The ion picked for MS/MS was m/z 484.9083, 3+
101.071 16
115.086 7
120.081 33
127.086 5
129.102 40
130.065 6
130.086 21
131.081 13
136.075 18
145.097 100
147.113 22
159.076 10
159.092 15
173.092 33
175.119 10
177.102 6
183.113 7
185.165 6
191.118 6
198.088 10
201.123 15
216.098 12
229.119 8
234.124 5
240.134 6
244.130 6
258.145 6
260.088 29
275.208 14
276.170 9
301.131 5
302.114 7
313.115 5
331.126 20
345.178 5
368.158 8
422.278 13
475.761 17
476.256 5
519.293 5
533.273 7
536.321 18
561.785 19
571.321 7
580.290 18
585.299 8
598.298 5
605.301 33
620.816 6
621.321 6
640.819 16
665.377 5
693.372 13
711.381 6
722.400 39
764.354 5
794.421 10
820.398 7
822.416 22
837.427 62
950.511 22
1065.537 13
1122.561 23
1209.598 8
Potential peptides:
1) TAASGDIDWNFKK (prob. 0.99)
Modifications: none; Chemical formula: C65H97N17O21; Share of listed intensity explained: 75%; Bonds covered: 11 of 12; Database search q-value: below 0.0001; Protein match: Clp R domain-containing protein (KIW84_013161, A0A9D5BJT6); Organism: Pisum sativum; Neutral mass: 1451.703 Da; Order taken from the database: T1-A2
Assigned peaks:
101.071 16 ?
115.086 7 ?
120.081 33 imm F
127.086 5 ?
129.102 40 y1-18
130.065 6 ?
130.086 21 y1-17
131.081 13 internal-AS-28
136.075 18 ?
145.097 100 a2
147.113 22 y1
159.076 10 internal-AS
159.092 15 imm W
173.092 33 b2
175.119 10 ?
177.102 6 ?
183.113 7 ?
185.165 6 ?
191.118 6 ?
198.088 10 internal-ASG-18
201.123 15 internal-DI-28
216.098 12 internal-ASG
229.119 8 internal-DI
234.124 5 ?
240.134 6 ?
244.130 6 b3
258.145 6 ?
260.088 29 internal-SGD
275.208 14 y2
276.170 9 internal-FK
301.131 5 internal-WN
302.114 7 internal-DW
313.115 5 ?
331.126 20 internal-ASGD
345.178 5 ?
368.158 8 ?
422.278 13 y3
475.761 17 y7^2
476.256 5 ?
519.293 5 y4-17
533.273 7 y8^2
536.321 18 y4
561.785 19 y9^2
571.321 7 ?
580.290 18 ?
585.299 8 ?
598.298 5 ?
605.301 33 y10^2
620.816 6 ?
621.321 6 ?
640.819 16 y11^2
665.377 5 ?
693.372 13 ?
711.381 6 ?
722.400 39 y5
764.354 5 ?
794.421 10 ?
820.398 7 y6-17
822.416 22 ?
837.427 62 y6
950.511 22 y7
1065.537 13 y8
1122.561 23 y9
1209.598 8 y10

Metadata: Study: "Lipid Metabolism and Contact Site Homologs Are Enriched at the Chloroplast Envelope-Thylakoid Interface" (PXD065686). This one is from Lathyrus oleraceus. Sample details: material: chloroplast membrane fraction; extract: sucrose gradient membrane fraction, in-gel tryptic digest. Protease: trypsin. MS/MS acquired on Orbitrap Eclipse.